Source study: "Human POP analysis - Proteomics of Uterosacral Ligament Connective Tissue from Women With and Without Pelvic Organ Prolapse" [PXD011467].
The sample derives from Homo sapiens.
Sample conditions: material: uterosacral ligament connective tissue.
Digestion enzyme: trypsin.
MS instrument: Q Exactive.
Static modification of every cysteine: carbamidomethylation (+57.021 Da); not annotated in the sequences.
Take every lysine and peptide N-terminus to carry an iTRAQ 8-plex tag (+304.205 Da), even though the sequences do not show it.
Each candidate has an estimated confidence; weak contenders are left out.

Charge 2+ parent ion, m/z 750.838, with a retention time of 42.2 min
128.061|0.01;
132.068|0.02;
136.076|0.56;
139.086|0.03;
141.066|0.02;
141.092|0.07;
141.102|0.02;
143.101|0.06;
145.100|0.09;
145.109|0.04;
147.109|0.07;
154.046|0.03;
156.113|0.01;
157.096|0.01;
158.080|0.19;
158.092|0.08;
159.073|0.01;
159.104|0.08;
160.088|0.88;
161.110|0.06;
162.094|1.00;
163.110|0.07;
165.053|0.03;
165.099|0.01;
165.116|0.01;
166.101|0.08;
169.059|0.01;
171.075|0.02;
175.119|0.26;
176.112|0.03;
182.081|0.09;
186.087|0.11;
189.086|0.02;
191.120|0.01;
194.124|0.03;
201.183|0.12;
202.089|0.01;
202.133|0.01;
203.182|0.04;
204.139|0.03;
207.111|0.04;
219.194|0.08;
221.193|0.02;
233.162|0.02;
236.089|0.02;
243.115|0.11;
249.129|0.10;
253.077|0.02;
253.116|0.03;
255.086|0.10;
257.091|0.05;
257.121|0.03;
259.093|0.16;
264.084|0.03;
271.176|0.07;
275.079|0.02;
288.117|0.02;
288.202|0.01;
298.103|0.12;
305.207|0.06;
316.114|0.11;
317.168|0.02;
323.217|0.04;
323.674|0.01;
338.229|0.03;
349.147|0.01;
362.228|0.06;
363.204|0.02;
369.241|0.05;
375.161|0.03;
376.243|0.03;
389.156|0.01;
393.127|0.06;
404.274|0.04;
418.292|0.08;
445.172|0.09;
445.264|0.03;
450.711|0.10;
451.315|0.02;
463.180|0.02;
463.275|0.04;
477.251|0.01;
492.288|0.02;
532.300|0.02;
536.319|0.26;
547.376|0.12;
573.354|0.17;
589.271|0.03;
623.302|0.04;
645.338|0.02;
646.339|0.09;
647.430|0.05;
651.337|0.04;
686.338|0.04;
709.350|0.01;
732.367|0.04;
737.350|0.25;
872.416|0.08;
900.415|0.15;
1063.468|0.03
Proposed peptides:
* GTCNYYANAY	0.90
Intensity explained: 19%
Backbone bonds with an ion: 8 of 9
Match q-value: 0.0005
Source protein: Collagen alpha-1(IV) chain (COL4A1, P02462)
Protein positions: 1620-1629
Species: Homo sapiens
Measured neutral mass: 1499.661 Da
Termini: one end was not made by the enzyme
Order not fixed by the main ion series: A7-N8
What each peak is:
Imm-Y 136.076
b4 737.350
b5 900.415
y1 182.081
a5 872.416
b1 362.228
cleaved tag 305.207
b3 623.302
b2 463.275
b6 1063.468
y2 253.116
b2-H2O 445.264
y3-H2O 349.147
a4 709.350